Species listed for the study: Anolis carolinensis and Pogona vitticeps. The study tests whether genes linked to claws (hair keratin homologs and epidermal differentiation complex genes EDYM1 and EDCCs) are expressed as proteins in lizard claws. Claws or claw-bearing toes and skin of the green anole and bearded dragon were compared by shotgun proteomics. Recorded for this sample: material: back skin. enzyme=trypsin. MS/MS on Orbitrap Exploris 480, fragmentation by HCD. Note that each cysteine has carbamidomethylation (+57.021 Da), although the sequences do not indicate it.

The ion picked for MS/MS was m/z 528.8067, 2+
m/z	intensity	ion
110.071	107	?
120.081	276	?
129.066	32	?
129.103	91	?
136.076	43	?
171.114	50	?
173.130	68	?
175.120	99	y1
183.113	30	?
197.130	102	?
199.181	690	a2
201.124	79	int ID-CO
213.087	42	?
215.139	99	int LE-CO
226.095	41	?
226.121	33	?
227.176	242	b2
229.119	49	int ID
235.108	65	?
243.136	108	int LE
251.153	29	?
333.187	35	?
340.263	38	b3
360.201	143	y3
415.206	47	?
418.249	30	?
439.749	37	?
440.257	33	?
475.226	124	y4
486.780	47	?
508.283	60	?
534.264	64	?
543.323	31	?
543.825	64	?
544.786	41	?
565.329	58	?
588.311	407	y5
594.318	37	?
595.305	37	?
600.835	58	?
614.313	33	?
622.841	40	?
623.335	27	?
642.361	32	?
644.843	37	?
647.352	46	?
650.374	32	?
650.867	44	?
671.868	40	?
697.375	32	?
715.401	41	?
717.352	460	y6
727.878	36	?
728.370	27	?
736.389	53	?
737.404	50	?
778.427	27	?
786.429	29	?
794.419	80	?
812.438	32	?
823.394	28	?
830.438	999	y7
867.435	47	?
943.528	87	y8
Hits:
- LILEIDNAR - 99%
PTMs: none
Chemical formula: C46H81N13O15
Theoretical neutral mass: 1055.5975 Da
Precursor mass error: +1.3 ppm
Intensity explained: 59%
Measured neutral mass: 1055.599 Da